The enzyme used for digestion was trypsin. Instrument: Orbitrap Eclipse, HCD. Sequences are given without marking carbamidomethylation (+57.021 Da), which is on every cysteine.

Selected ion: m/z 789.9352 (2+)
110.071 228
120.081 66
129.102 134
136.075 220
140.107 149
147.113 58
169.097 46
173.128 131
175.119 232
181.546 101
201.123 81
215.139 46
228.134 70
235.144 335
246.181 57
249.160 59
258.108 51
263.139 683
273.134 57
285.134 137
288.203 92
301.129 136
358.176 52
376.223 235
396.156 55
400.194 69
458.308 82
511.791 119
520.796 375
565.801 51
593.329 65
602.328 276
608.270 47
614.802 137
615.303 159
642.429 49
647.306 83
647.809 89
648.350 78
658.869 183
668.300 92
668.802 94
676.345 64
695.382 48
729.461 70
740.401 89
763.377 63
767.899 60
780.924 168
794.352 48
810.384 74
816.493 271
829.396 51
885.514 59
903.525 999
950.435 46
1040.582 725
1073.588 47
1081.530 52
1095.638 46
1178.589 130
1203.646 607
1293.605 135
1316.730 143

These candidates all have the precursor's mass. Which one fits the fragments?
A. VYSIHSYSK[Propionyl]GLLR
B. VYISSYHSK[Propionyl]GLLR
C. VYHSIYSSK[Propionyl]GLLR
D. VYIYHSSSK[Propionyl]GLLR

Result: D, VYIYHSSSK[Propionyl]GLLR. Compare the matched b and y ions: 10 for A, 13 for B, 13 for C and 19 for D.

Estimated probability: 90%
Fragment matches:
* 175.12 = y1
* 288.20 = y2
* 458.31 = y4
* 642.43 = y5
* 729.46 = y6
* 816.49 = y7
* 903.53 = y8
* 1040.58 = y9
* 520.80 = y9²⁺
* 1203.65 = y10
* 602.33 = y10²⁺
* 1316.73 = y11
* 658.87 = y11²⁺
* 740.40 = y12²⁺
* 263.14 = b2
* 376.22 = b3
* 676.35 = b5
* 763.38 = b6
* 1178.59 = b10
* 885.51 = y8-H2O
* 511.79 = y9-H2O²⁺
* 235.14 = a2
* 648.35 = a5
* 780.92 = p-H2O²⁺
* 273.13 = int(YH-CO)
* 301.13 = int(YH)
* 110.07 = Imm-H
* 136.08 = Imm-Y